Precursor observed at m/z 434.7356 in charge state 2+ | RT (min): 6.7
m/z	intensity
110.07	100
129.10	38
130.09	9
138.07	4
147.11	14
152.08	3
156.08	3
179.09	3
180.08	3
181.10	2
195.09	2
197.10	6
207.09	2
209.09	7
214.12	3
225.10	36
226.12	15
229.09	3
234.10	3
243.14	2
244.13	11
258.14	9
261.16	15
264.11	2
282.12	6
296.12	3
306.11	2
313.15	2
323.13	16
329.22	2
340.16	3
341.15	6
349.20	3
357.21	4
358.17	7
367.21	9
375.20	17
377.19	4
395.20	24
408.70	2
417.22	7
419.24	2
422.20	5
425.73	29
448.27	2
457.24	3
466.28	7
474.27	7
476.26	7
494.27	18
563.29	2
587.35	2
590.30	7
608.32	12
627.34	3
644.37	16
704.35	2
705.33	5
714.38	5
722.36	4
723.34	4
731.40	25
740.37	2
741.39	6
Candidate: HSGLVNNK [99%]
Modified residues: none
Explained intensity: 81%
Cleavages seen: 7 of 7
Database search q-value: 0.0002
Neutral mass: 867.457 Da
Ions assigned: 110.07 imm H; 129.10 y1-H2O+; 130.09 y1-NH3+; 147.11 y1+; 197.10 a2+; 207.09 b2-H2O+; 214.12 int VN; 225.10 b2+; 229.09 int NN; 243.14 y2-H2O+; 244.13 y2-NH3+; 258.14 int SGL; 261.16 y2+; 264.11 b3-H2O+; 282.12 b3+; 357.21 int SGLV; 358.17 y3-NH3+; 367.21 a4+; 375.20 y3+; 377.19 b4-H2O+; 395.20 b4+; 425.73 precursor-H2O++; 457.24 y4-NH3+; 466.28 a5+; 474.27 y4+; 476.26 b5-H2O+; 494.27 b5+; 587.35 y5+; 590.30 b6-H2O+; 608.32 b6+; 627.34 y6-NH3+; 644.37 y6+; 704.35 b7-H2O+; 705.33 b7-NH3+; 714.38 y7-NH3+; 722.36 b7+; 731.40 y7+

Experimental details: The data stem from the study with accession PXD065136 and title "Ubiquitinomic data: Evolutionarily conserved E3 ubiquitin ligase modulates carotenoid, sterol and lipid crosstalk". The sample originates from Phaffia rhodozyma. Recorded for this sample: strain: CBS 6938; genotype: wild type; material: cells; time: 12 h culture; extract: K-ε-GG ubiquitin remnant peptide enrichment. The sample was digested using trypsin. How were the spectra acquired? On Q Exactive HF-X, using HCD.